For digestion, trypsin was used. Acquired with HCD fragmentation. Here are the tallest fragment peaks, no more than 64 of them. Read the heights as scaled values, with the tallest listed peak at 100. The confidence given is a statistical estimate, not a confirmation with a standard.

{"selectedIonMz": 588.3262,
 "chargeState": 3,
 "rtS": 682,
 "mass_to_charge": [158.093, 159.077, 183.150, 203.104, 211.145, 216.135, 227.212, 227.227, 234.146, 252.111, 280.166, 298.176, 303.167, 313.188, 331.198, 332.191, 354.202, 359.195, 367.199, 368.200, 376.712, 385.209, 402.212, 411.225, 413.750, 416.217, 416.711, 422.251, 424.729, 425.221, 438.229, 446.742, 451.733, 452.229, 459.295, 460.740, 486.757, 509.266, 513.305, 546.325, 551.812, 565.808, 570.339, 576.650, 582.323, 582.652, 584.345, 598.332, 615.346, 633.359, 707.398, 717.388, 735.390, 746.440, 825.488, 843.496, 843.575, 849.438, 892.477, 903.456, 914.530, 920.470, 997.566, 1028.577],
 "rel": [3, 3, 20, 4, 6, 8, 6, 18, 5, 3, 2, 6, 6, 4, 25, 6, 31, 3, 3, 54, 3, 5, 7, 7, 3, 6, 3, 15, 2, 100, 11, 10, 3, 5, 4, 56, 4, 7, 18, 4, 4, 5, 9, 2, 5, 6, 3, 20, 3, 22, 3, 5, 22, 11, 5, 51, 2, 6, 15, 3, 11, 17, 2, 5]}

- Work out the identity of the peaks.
  - b2+, 159.08
- internal-PI-CO, 183.15
- internal-PI, 211.15
- y2-H2O+, 216.14
- y2+, 234.15
- internal-HN, 252.11
- internal-PIS-H2O, 280.17
- internal-PIS, 298.18
- internal-SSK, 303.17
- y3-H2O+, 313.19
- y3+, 331.20
- b7-H2O++, 359.20
- b7++, 368.20
- internal-PISS, 385.21
- b4+, 402.21
- b8-H2O++, 416.22
- b8-NH3++, 416.71
- y8++, 422.25
- b8++, 425.22
- b9-H2O++, 451.73
- b9-NH3++, 452.23
- y4+, 459.30
- b9++, 460.74
- b10++, 509.27
- internal-PISSK, 513.31
- y5+, 546.33
- b11++, 565.81
- a6+, 570.34
- precursor-H2O+++, 582.32
- precursor-NH3+++, 582.65
- b6+, 598.33
- y6-H2O+, 615.35
- y6+, 633.36
- a7+, 707.40
- b7+, 735.39
- y7+, 746.44
- y8-H2O+, 825.49
- y8+, 843.50
- b8+, 849.44
- a9+, 892.48
- y9+, 914.53
- b9+, 920.47
- y10+, 1028.58

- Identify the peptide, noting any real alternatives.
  {"TGSRPVHNAPISSKPSK": "99%"}

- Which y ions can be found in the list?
  y2, y3, y4, y5, y6, y7, y8, y9 and y10.

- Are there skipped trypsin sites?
  None present.

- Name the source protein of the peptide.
  Uncharacterized protein LOC751595 precursor (zgc:152652, F1QQK6), residues 262 to 278.

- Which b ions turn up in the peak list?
  b2, b4, b6, b7, b8, b9, b10 and b11.